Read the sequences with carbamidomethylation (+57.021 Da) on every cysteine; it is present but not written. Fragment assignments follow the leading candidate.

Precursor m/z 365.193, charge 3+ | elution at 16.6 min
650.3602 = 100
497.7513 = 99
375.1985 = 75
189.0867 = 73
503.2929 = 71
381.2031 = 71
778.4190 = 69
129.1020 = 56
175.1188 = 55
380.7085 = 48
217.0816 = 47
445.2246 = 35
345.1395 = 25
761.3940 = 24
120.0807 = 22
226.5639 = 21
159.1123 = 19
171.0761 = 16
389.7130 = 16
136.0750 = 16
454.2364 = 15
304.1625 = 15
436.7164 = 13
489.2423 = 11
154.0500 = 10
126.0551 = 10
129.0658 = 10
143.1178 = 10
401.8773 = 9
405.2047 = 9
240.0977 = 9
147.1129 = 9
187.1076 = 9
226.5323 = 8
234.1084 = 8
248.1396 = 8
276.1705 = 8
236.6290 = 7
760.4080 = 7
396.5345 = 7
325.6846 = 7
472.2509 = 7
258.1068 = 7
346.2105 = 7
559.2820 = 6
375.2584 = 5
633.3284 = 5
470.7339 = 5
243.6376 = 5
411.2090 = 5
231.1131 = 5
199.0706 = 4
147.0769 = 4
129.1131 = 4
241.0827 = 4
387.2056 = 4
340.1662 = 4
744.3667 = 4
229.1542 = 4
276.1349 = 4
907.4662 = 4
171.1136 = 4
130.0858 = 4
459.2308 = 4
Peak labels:
m/z 175.1188: y(1)
m/z 304.1625: y(2)
m/z 375.1985: y(3)
m/z 503.2929: y(4)
m/z 650.3602: y(5)
m/z 325.6846: y(5)^2+
m/z 778.4190: y(6)
m/z 389.7130: y(6)^2+
m/z 907.4662: y(7)
m/z 454.2364: y(7)^2+
m/z 497.7513: y(8)^2+
m/z 187.1076: b(2)
m/z 243.6376: y(4)-NH3^2+
m/z 760.4080: y(6)-H2O
m/z 761.3940: y(6)-NH3
m/z 380.7085: y(6)-H2O^2+
m/z 381.2031: y(6)-NH3^2+
m/z 489.2423: y(8)-NH3^2+
m/z 159.1123: a(2)
m/z 189.0867: int SE-CO
m/z 199.0706: int SE-H2O
m/z 217.0816: int SE
m/z 240.0977: int EQ-H2O
m/z 248.1396: int QF-CO
m/z 258.1068: int EQ
m/z 276.1349: int QF
m/z 276.1705: int FK
m/z 345.1395: int SEQ
m/z 120.0807: imm. F
m/z 129.1131: imm. R
Peptide: VSEQFKAER [0.99]
Formula: C47H76N14O16
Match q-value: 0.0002
Source protein: M18 family aminopeptidase (CBS1_02125, A0ABX5QQN0)
Measured neutral mass: 1092.557 Da

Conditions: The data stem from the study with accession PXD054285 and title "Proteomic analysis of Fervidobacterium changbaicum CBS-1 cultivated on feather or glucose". Biological source: Fervidobacterium changbaicum. Sample details: strain: CBS-1; genome: CP026721. Digest: trypsin. Source instrument: Orbitrap Exploris 480.